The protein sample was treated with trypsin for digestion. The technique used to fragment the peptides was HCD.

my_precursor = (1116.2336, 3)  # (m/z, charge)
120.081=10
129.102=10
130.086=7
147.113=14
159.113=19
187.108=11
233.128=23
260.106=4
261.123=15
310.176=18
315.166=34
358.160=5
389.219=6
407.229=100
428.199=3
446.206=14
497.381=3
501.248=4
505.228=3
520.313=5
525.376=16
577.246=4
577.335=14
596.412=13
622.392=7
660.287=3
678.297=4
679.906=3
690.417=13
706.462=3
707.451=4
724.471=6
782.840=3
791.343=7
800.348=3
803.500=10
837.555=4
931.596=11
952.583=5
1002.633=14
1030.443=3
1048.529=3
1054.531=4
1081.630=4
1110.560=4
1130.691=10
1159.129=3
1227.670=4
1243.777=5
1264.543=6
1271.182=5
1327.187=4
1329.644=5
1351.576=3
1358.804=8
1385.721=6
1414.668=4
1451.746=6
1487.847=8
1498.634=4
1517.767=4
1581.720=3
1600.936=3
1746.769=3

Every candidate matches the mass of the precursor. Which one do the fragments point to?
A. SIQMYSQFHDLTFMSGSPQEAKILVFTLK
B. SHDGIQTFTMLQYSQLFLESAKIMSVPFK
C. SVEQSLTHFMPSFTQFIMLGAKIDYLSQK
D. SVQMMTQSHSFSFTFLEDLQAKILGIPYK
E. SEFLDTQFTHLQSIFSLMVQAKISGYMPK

The answer is SVQMMTQSHSFSFTFLEDLQAKILGIPYK, option D.

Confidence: 99%
Assignments:
immonium F: 120.081
y_1-H2O: 129.102
y_1-NH3: 130.086
y_1: 147.113
a_2: 159.113
b_2: 187.108
internal-PY-CO: 233.128
internal-QM: 260.106
internal-PY: 261.123
y_2: 310.176
b_3: 315.166
internal-LED: 358.160
y_3-H2O: 389.219
y_3: 407.229
b_4-H2O: 428.199
b_4: 446.206
internal-FLED: 505.228
y_4: 520.313
b_5: 577.246
y_5: 577.335
y_11^2: 622.392
b_6-H2O: 660.287
b_6: 678.297
y_12^2: 679.906
y_6: 690.417
b_14-H2O^2: 791.343
b_14^2: 800.348
y_7: 803.500
y_8: 931.596
y_9: 1002.633
b_9: 1030.443
precursor-NH3^3: 1110.560
y_10: 1130.691
y_20^2: 1159.129
y_11: 1243.777
b_11: 1264.543
y_22^2: 1271.182
b_12: 1351.576
y_12: 1358.804
y_24^2: 1385.721
y_13: 1487.847
b_13: 1498.634
y_14: 1600.936
b_15: 1746.769